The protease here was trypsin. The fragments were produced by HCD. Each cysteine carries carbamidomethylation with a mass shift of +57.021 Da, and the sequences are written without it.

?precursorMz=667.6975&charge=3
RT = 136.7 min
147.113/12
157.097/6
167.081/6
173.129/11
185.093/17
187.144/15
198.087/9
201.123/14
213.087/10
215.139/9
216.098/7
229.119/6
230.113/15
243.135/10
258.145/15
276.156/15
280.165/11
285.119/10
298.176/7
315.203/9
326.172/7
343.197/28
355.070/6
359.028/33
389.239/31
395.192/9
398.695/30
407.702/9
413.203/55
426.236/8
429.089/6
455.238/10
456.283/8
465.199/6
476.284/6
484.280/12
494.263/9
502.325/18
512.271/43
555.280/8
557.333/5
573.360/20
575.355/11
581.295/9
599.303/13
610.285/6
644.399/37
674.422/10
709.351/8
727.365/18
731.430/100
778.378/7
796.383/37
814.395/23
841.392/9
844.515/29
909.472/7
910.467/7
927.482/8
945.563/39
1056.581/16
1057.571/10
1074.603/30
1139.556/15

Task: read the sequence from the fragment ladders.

With a charge of 3+, the precursor at m/z 667.6975 amounts to 2000.071 Da as a neutral molecule.

y fragments, read from the C-terminus, starting with one water and one proton (19.018):
y1 147.113: +128.095 = K
y2 276.156: +129.043 = E
y3 389.239: +113.083 = L/I
y4 502.325: +113.086 = L/I
y5 573.360: +71.035 = A
y6 644.399: +71.039 = A
y7 731.430: +87.031 = S
y8 844.515: +113.085 = L/I
y9 945.563: +101.048 = T
y10 1074.603: +129.040 = E
Subtract the last y ion from the whole peptide (MH+): 926.47 = a stretch of undetermined residues

b series read N-terminus first; origin at a proton (1.007):
b2 185.093: +184.086 = perhaps P + S (order unknown)
b3 298.176: +113.083 = L/I
b4 413.203: +115.027 = D
b5 512.271: +99.068 = V
b6 599.303: +87.032 = S
b7 727.365: +128.062 = Q
b8 814.395: +87.030 = S
b9 927.482: +113.087 = L/I

That gives <gap 184.086>LDVSQSLETLSAALLEK; these steps do not settle the rest. Each L may be isoleucine.

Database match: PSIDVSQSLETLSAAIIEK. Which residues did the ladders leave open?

- PS: calculated 184.085, observed 184.086
The peptide's calculated mass is 2000.068 Da.

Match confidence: 99%
Peak identities:
ion	m/z
y1	147.11
a2	157.10
b2-H2O	167.08
int(SI-CO)	173.13
b2	185.09
int(TL-CO)	187.14
int(SQ-H2O)	198.09
int(SI)	201.12
int(TL)	215.14
int(SQ)	216.10
int(ID)	229.12
int(SAA)	230.11
int(LE)	243.14
y2-H2O	258.15
y2	276.16
b3-H2O	280.17
b3	298.18
int(LSAA)	343.20
y3	389.24
b4-H2O	395.19
b4	413.20
a5	484.28
b5-H2O	494.26
y4	502.33
b5	512.27
y5	573.36
b6-H2O	581.30
b6	599.30
y6	644.40
b7-H2O	709.35
b7	727.37
y7	731.43
b8-H2O	796.38
b8	814.40
y8	844.52
b9-H2O	909.47
b9	927.48
y9	945.56
y10-NH3	1057.57
y10	1074.60
b11-H2O	1139.56